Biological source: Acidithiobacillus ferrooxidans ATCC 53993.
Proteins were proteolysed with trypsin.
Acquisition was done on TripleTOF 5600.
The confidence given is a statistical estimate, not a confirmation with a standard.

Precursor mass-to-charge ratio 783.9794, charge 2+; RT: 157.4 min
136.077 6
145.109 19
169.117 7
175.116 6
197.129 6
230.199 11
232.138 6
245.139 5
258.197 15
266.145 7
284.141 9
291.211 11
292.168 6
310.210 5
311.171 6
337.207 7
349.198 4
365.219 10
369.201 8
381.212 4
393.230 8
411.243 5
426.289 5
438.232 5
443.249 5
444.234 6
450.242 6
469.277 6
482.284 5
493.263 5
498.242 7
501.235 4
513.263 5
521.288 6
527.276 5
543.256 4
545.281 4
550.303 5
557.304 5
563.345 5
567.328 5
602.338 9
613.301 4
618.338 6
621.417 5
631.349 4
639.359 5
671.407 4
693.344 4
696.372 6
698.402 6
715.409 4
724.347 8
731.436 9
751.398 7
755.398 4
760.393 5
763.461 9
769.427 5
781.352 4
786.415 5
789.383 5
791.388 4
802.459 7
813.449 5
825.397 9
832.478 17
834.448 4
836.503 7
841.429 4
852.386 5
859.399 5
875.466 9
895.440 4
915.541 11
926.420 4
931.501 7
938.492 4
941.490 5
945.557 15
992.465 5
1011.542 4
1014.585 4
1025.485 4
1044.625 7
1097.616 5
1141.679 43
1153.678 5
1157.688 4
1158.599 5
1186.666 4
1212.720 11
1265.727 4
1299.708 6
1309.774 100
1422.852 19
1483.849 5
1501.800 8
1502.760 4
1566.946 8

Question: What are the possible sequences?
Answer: [iTRAQ4plex]-IPAPVITLALQMR (0.99)

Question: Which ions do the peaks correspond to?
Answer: 145.109 is tag ion, 175.116 is y1, 230.199 is a1, 258.197 is b1, 365.219 is internal PAPV, 426.289 is b3, 444.234 is internal ALQM, 618.338 is y5, 731.436 is y6, 832.478 is y7, 945.557 is y8, 1044.625 is y9, 1141.679 is y10, 1212.720 is y11, 1309.774 is y12